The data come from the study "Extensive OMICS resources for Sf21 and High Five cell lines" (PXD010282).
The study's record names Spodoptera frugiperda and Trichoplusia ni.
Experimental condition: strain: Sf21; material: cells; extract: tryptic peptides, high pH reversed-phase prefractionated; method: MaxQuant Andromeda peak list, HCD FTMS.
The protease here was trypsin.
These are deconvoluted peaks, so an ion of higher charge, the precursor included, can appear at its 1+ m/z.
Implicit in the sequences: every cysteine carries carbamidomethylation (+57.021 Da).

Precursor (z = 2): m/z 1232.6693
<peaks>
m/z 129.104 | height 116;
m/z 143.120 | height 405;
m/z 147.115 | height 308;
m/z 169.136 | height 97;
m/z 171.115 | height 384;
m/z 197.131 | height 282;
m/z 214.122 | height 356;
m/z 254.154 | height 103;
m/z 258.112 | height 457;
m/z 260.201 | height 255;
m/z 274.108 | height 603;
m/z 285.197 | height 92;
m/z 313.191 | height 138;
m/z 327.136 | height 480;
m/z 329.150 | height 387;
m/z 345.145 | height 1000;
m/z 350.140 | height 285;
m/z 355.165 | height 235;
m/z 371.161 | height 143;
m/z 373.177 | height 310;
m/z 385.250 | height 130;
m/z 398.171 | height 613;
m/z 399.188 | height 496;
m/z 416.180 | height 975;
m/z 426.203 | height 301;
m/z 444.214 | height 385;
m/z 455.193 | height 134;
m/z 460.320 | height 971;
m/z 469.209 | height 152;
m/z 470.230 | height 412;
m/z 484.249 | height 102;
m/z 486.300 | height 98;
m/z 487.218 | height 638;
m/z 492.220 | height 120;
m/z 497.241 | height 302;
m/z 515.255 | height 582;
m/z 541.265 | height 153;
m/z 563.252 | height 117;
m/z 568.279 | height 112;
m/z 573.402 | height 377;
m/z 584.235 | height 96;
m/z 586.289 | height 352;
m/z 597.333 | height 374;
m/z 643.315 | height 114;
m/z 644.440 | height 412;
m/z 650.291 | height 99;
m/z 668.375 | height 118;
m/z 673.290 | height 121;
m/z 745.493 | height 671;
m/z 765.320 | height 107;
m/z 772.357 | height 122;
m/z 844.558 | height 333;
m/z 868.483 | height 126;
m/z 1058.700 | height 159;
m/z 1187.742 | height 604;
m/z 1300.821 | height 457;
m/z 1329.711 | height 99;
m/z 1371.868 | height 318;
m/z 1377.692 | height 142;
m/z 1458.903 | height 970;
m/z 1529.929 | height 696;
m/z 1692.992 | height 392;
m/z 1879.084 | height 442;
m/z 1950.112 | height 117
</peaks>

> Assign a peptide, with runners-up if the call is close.
AVSDAAAGEYASAIETLVTAISLIK (0.90)

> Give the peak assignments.
129.104 -> y(1)-H2O, 143.120 -> a(2), 147.115 -> y(1), 171.115 -> b(2), 214.122 -> int(AAA), 258.112 -> int(DAA), 260.201 -> y(2), 274.108 -> int(SDA), 329.150 -> int(DAAA), 345.145 -> int(SDAA), 350.140 -> int(GEY), 355.165 -> b(4)-H2O, 373.177 -> b(4), 385.250 -> int(LVTA), 426.203 -> b(5)-H2O, 444.214 -> b(5), 460.320 -> y(4), 497.241 -> b(6)-H2O, 515.255 -> b(6), 568.279 -> b(7)-H2O, 573.402 -> y(5), 586.289 -> b(7), 643.315 -> b(8), 644.440 -> y(6), 745.493 -> y(7), 772.357 -> b(9), 844.558 -> y(8), 1058.700 -> y(10), 1187.742 -> y(11), 1300.821 -> y(12), 1371.868 -> y(13), 1458.903 -> y(14), 1529.929 -> y(15), 1692.992 -> y(16), 1879.084 -> y(18), 1950.112 -> y(19)

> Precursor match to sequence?
The computed m/z is 1232.6627; the error is therefore +5.4 ppm.

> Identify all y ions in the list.
y1, y2, y4, y5, y6, y7, y8, y10, y11, y12, y13, y14, y15, y16, y18 and y19.

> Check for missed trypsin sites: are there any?
None were missed.